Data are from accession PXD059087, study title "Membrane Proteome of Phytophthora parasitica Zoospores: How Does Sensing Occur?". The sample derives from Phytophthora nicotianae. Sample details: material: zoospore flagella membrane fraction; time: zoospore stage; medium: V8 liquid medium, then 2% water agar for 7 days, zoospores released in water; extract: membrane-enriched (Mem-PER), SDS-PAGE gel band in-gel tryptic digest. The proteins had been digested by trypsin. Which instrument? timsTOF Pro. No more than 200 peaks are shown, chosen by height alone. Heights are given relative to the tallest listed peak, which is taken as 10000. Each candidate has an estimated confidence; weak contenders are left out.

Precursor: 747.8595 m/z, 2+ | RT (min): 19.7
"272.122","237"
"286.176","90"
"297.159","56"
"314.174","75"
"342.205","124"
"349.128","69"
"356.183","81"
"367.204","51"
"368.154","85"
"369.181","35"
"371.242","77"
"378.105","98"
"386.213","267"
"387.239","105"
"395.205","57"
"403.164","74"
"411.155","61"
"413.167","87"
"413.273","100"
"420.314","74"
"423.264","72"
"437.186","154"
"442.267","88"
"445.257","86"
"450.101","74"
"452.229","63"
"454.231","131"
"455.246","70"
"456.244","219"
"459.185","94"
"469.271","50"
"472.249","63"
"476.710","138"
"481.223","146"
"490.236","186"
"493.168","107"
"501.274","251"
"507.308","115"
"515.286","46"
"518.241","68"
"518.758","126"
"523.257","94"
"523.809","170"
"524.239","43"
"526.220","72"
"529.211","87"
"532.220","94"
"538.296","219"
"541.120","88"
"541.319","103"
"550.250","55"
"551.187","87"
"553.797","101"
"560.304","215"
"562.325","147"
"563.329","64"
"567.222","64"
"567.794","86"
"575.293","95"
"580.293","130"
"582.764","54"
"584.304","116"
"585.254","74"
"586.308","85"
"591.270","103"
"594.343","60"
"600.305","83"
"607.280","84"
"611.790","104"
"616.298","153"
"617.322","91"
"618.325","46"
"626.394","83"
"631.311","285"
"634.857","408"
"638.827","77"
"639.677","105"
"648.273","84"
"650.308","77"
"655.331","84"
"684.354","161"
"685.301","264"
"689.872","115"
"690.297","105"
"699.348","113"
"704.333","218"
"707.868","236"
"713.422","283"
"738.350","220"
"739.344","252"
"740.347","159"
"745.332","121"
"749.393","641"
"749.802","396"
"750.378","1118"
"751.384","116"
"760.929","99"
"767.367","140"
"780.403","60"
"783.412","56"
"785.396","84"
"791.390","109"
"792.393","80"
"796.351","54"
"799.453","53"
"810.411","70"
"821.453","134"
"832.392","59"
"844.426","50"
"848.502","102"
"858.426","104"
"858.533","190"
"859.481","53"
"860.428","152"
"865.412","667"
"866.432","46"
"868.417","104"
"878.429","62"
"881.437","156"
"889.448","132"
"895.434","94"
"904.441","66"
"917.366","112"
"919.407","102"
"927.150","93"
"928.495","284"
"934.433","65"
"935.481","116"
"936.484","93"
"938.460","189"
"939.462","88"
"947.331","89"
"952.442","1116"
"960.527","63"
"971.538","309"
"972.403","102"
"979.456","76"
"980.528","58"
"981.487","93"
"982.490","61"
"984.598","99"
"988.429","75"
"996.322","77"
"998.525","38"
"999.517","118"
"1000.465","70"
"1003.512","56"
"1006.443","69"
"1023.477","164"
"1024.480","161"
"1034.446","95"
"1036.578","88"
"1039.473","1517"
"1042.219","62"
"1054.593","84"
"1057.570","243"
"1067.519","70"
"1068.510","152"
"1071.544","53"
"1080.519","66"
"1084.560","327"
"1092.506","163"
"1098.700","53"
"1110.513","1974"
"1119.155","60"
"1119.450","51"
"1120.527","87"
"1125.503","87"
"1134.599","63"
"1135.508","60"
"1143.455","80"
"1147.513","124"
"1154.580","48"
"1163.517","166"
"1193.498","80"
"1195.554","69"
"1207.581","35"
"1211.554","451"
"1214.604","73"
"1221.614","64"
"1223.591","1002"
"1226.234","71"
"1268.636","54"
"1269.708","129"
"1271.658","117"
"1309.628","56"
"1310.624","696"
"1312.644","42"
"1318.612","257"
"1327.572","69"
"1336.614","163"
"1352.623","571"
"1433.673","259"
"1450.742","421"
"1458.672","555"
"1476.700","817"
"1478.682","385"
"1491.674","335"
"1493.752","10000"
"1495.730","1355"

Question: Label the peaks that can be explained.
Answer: b3 (272.12), b4-H2O (367.20), b5 (456.24), y4 (538.30), precursor-NH3++ (739.34), b8 (745.33), y6 (750.38), y6 M+1 (751.38), y7 (865.41), y8-H2O (934.43), y8 (952.44), y9 (1039.47), y10-H2O (1092.51), y10 (1110.51), y11 (1223.59), y12 (1352.62)

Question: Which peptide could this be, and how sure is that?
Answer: AAELASSDPDYSIR
Posterior probability: 99%

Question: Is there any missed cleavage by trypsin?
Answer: It has none.

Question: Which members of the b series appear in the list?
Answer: b3, b5 and b8.

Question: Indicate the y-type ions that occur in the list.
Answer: y4, y6, y7, y8, y9, y10, y11 and y12.

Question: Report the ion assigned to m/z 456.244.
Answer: Identity of m/z 456.244: b5 - the first 5 residues (AAELA), charge 1+.